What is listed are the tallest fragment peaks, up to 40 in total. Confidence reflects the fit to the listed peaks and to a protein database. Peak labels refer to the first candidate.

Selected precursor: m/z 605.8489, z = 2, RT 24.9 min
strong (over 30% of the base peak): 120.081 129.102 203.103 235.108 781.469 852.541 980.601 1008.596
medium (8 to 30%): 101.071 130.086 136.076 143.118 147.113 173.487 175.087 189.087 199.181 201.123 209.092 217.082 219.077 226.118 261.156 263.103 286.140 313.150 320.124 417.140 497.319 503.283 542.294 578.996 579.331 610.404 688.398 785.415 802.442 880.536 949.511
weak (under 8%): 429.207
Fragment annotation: 203.103 -> y2+ +PS; 497.319 -> b4+; 610.404 -> b5+ +L; 781.469 -> b7+ +NG; 880.536 -> b8+ +V; 1008.596 -> b9+ +Q; 313.150 -> y3-H2O+; 852.541 -> a8+; 980.601 -> a9+; 101.071 -> imm Q
Possible peptides: {"RQVLLNGVQPS": 0.99}
Modifications: none; Precursor mass error: +0.2 ppm; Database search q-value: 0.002; Protein's organism: Bos taurus; Neutral mass: 1209.683 Da; Cleavage: one end was not made by the enzyme

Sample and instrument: The sample was prepared from Homo sapiens. Protein cleavage by trypsin. MS2 spectra: HCD, acquired on Orbitrap Fusion.